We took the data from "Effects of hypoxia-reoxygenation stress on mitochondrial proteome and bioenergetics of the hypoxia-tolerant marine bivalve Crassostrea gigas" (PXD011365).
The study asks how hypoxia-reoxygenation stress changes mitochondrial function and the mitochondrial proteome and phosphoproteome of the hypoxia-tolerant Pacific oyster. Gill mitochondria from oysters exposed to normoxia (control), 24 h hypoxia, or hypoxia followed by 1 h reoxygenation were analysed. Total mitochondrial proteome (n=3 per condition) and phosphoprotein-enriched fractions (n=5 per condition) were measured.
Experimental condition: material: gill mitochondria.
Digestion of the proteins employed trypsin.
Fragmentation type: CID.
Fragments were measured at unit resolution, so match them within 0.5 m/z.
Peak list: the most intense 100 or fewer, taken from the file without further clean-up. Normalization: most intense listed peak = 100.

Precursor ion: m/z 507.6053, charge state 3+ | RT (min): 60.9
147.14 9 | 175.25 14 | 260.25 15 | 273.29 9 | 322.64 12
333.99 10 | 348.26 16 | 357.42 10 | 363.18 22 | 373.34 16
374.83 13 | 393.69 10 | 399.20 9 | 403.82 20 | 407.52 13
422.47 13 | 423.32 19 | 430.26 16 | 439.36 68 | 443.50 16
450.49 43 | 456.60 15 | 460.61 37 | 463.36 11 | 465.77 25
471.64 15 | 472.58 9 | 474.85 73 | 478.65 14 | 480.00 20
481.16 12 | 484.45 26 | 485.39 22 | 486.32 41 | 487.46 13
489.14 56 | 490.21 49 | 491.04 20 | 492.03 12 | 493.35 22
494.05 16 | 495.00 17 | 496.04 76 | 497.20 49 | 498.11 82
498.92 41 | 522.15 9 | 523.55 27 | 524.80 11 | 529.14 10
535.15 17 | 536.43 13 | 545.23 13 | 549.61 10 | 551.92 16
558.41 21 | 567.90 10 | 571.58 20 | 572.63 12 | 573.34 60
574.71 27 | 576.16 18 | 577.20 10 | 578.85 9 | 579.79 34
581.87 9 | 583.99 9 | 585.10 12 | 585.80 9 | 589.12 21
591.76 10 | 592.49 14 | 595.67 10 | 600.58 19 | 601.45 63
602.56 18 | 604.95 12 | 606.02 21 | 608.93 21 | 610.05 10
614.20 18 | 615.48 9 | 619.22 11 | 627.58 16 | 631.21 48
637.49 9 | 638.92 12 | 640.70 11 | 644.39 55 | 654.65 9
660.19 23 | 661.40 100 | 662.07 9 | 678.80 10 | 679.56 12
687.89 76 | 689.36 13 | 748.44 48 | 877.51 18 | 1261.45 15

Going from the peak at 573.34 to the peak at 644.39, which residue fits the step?
The gap is 71.05, which matches alanine (A), residue mass 71.04.

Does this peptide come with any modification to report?
Yes. Modification entry: oxidation on M8.

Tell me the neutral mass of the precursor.
That works out to 1519.794 Da: (m/z − 1.00728) × 3.

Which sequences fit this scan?
AQYPIAEM[+15.9949]VELLK (prob. 0.99)

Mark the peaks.
y(1) 147.14, y(2) 260.25, b(6)++ 322.64, b(3) 363.18, y(3) 373.34, y(6)++ 374.83, y(7)++ 439.36, b(8)++ 460.61, y(8)++ 474.85, b(5) 573.34, b(10)++ 574.71, y(10)++ 579.79, y(5) 601.45, y(5) isotope 602.56, b(11)++ 631.21, b(6) 644.39, y(11)++ 661.40, b(12)++ 687.89, y(6) 748.44, y(7) 877.51

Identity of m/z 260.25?
The annotation at m/z 260.25 is y(2), which stands for the last 2 residues (LK), charge 1+.

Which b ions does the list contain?
b3, b5, b6, b8, b10, b11 and b12.